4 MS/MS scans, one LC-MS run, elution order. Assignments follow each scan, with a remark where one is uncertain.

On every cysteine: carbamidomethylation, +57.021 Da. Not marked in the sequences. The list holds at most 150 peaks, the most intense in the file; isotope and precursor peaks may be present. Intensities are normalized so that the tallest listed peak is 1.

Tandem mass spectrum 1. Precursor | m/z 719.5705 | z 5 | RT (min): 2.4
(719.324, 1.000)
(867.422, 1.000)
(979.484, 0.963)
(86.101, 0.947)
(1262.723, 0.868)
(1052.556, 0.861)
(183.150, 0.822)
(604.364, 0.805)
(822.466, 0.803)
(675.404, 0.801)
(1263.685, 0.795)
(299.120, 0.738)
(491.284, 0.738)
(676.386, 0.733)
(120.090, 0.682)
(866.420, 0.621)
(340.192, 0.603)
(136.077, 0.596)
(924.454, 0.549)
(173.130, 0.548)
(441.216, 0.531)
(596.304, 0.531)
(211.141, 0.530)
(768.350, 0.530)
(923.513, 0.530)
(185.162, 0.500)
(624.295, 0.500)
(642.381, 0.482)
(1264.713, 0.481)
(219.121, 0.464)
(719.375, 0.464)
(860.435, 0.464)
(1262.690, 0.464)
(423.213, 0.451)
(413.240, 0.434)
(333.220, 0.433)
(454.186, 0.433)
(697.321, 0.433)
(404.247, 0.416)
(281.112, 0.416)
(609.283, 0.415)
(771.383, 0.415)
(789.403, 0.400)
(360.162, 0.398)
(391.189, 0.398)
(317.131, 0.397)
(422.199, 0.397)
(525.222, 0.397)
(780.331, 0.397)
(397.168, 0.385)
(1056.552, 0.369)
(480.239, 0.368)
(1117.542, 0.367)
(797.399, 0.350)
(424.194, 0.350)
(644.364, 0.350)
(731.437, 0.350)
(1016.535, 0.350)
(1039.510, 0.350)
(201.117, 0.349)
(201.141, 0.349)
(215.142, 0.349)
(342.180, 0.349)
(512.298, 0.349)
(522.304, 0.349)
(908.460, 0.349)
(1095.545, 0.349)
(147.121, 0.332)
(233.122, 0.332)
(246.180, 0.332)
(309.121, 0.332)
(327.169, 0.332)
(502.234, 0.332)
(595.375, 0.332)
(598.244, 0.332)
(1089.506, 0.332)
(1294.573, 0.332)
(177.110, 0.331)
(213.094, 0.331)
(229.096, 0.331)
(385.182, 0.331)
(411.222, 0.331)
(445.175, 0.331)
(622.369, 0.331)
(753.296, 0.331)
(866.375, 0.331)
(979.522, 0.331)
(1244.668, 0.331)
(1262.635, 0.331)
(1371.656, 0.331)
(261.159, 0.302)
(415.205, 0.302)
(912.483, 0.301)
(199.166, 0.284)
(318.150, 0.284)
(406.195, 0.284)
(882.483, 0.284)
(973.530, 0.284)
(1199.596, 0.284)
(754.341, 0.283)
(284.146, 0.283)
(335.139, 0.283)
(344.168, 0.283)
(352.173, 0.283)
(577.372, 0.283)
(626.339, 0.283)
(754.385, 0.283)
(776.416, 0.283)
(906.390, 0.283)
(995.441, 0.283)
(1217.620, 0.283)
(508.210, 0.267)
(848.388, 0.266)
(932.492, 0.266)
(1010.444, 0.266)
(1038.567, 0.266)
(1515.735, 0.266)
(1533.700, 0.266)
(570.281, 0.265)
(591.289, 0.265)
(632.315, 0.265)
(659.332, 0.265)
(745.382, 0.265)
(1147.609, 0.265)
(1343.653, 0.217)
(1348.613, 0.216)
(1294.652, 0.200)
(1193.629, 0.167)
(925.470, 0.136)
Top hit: VCHQVELISNNPNASQQSIVIPLETFALSASVK [strong, 90%]
Modifications: only the fixed ones | From protein: Plasminogen-binding protein PgbB (pgbB, O25534) | Location: 129-161 | Taxon: Helicobacter pylori | Residues the ladder does not order: V1-H3, E6-L7, S9-I21, P22-L23, V32-K33
Peak labels: 246.180 -> y2; 333.220 -> y3; 397.168 -> b3; 404.247 -> y4; 491.284 -> y5; 525.222 -> b4; 604.364 -> y6; 624.295 -> b5; 675.404 -> y7; 822.466 -> y8; 866.420 -> b7; 923.513 -> y9; 979.522 -> b8; 995.441 -> b18-17^2; 1052.556 -> y10; 1244.668 -> y12-18; 1262.635 -> b23-18^2; 1262.690 -> y12

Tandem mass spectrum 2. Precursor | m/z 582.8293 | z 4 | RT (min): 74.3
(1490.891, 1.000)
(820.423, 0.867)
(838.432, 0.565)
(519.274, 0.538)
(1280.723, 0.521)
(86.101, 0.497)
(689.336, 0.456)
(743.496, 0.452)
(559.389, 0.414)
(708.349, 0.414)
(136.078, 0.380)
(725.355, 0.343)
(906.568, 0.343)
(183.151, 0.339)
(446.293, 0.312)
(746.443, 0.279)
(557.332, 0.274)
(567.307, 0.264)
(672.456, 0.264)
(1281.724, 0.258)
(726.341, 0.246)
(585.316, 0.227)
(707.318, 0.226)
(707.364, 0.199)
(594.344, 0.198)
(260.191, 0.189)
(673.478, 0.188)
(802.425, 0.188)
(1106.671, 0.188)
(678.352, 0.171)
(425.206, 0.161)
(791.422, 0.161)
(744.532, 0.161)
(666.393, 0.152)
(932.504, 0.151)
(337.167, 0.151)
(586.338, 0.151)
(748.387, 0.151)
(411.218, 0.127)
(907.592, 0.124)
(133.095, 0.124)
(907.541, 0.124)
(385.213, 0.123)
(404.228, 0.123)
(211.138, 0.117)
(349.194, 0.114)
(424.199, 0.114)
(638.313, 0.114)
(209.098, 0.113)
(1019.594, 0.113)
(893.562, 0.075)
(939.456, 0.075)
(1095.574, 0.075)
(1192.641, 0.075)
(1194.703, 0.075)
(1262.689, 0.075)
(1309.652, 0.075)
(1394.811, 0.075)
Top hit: AHQSLSTIPLSSSLYAIISVLK [weak, 50%]; alternatively AHQSLSTIPISSSLYAIISVLK [weak, 50%]
The sequence fits with Ile and with Leu.
Peak labels (best match): 136.078 -> immonium Y; 209.098 -> b2; 260.191 -> y2; 337.167 -> b3; 411.218 -> b8-17^2; 424.199 -> b4; 446.293 -> y4; 519.274 -> b5-18; 559.389 -> y5; 585.316 -> int PLSSSL; 672.456 -> y6; 725.355 -> b7; 743.496 -> y7; 820.423 -> b8-18; 838.432 -> b8; 906.568 -> y8; 1106.671 -> y10; 1280.723 -> y12; 1281.724 -> y12 isotope; 1309.652 -> b13; 1490.891 -> y14

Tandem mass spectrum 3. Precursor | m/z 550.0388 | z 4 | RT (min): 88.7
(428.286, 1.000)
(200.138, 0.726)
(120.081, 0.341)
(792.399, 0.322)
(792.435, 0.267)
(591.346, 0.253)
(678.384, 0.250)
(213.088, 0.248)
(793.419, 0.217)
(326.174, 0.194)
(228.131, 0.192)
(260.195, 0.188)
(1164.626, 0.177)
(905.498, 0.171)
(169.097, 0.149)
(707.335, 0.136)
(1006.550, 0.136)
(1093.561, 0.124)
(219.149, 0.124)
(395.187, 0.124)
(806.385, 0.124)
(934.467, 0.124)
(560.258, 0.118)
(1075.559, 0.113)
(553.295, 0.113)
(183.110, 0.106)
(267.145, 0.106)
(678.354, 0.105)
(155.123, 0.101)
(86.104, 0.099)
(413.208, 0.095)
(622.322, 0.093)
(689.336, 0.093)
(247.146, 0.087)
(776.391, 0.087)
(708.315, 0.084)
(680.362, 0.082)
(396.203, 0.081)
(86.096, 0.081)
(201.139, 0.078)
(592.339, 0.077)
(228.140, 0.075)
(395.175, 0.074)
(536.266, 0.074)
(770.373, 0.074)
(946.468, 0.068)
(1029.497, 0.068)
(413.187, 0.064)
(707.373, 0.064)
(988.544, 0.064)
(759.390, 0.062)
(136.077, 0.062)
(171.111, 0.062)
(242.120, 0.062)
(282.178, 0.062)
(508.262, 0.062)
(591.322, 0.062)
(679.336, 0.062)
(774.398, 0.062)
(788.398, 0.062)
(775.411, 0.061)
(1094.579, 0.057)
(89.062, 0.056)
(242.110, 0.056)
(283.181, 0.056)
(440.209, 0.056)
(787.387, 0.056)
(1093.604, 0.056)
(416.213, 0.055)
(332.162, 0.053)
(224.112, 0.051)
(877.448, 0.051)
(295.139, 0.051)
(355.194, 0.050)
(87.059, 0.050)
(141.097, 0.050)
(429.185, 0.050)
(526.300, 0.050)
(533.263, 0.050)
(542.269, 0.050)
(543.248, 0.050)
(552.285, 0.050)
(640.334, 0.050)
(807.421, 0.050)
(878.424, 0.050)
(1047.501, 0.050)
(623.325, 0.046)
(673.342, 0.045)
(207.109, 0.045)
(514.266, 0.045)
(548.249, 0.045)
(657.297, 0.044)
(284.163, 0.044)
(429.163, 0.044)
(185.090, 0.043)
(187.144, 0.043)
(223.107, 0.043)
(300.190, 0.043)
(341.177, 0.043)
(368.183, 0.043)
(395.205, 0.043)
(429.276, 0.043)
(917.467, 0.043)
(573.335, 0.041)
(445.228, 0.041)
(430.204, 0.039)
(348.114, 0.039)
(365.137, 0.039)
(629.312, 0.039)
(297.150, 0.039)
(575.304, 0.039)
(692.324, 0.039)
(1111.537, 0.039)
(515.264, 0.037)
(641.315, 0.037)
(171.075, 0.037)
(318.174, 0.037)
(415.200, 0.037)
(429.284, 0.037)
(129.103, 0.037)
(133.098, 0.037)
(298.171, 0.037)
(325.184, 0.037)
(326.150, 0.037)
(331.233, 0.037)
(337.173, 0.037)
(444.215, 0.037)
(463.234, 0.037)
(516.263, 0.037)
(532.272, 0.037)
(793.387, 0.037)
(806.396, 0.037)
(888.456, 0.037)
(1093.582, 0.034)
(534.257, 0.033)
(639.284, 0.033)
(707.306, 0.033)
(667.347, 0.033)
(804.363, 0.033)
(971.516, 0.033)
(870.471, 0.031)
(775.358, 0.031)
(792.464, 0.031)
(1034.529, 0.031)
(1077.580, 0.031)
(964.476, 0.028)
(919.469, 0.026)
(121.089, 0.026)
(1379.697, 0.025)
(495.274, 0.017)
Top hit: NLPDLSFFVASTLNSYPALK [very strong, 99%]
Modifications: none | Residues the ladder does not order: N1-L2, L19-K20
Peak labels: 86.096 -> immonium L/I; 120.081 -> immonium F; 136.077 -> immonium Y; 169.097 -> int PA; 171.111 -> int VA; 185.090 -> int PD-28; 200.138 -> a2; 201.139 -> a2 isotope; 213.088 -> int PD; 228.131 -> b2; 260.195 -> y2; 282.178 -> int PAL; 325.184 -> b3; 331.233 -> y3; 416.213 -> int STLN; 428.286 -> y4; 440.209 -> b4; 495.274 -> y9-17^2; 536.266 -> b5-17; 553.295 -> b5; 591.346 -> y5; 622.322 -> b6-18; 623.325 -> b6-18 isotope; 640.334 -> b6; 678.384 -> y6; 707.335 -> int PDLSFF; 770.373 -> b7-17; 774.398 -> y7-18; 775.411 -> y7-17; 787.387 -> b7; 792.435 -> y7; 870.471 -> y16-18^2; 905.498 -> y8; 934.467 -> b8; 988.544 -> y9-18; 1006.550 -> y9; 1075.559 -> y10-18; 1093.604 -> y10; 1164.626 -> y11

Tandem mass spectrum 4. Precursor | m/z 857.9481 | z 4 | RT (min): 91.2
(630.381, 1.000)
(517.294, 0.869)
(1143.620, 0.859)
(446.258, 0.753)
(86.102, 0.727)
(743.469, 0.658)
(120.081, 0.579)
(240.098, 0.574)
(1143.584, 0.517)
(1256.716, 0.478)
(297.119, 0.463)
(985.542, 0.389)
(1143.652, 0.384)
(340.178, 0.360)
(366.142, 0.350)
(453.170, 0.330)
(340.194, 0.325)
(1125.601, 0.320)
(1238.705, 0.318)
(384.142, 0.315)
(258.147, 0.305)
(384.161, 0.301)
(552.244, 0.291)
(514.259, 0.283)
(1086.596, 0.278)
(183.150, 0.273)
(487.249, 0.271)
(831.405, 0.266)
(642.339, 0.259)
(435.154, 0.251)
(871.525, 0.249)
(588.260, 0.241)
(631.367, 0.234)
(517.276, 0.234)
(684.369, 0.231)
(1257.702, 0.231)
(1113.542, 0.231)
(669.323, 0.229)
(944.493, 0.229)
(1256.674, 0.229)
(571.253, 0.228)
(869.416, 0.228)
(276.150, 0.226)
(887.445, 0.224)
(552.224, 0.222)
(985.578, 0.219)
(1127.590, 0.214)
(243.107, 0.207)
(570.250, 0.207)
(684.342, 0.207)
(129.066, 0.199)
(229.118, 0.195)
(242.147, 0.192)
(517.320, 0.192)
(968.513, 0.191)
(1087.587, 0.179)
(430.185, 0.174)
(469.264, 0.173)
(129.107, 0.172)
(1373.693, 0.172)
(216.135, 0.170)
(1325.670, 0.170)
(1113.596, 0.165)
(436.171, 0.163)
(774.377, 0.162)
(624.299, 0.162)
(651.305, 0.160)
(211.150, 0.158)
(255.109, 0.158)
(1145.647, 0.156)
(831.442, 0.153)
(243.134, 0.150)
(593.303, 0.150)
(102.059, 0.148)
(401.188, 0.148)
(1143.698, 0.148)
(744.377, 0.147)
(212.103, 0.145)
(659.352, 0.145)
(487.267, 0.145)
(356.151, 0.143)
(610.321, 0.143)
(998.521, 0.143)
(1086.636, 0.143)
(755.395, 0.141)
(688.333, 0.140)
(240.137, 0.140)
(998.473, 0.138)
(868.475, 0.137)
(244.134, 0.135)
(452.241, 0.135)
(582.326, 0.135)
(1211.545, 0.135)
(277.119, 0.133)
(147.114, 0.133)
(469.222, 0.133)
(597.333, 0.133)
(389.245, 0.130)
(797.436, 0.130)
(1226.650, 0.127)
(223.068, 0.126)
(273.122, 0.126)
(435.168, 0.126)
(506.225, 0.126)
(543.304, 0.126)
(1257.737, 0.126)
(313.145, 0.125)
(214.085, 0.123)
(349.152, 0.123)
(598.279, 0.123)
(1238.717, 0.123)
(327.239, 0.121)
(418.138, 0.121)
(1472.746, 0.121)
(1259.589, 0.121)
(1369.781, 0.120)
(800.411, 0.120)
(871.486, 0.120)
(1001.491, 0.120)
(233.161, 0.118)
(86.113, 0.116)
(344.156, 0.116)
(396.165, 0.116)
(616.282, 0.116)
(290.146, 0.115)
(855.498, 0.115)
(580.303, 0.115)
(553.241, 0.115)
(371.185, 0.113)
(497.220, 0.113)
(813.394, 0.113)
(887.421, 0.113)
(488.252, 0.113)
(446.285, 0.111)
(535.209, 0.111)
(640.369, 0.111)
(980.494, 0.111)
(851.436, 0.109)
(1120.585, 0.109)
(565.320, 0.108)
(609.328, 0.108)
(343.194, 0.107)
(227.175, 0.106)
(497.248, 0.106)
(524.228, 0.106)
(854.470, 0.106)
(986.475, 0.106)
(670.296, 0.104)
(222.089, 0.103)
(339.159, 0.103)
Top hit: EQGSSVVLDSNISKEPLEFIIGTNQIIAGLEK [strong, 90%]
Modifications: none | From protein: Peptidyl-prolyl cis-trans isomerase (HK440_06245, A0A439CBQ8) | Location: 21-52 | Taxon: Helicobacter pylori | Residues the ladder does not order: E1-V6, V7-L8, S10-F19, L30-E31
Peak labels: 120.081 -> immonium F; 147.114 -> y1; 240.098 -> b2-18; 258.147 -> y2-18; 297.119 -> b3-18; 344.156 -> int TNQ; 389.245 -> y3; 446.258 -> y4; 517.294 -> y5; 570.250 -> b6-18; 588.260 -> b6; 630.381 -> y6; 669.323 -> b7-18; 670.296 -> b7-17; 743.469 -> y7; 800.411 -> b8; 871.486 -> y16-17^2; 871.525 -> y8; 985.578 -> y9; 1086.596 -> y10; 1143.584 -> b21^2; 1143.652 -> y11; 1238.705 -> y12-18; 1256.716 -> y12; 1257.702 -> y23^2; 1369.781 -> y13

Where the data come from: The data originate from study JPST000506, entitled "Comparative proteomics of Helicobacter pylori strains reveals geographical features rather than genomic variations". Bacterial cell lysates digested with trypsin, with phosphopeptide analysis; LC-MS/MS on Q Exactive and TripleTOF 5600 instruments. Sample details: organism: Helicobacter pylori. Cleavage enzyme: trypsin.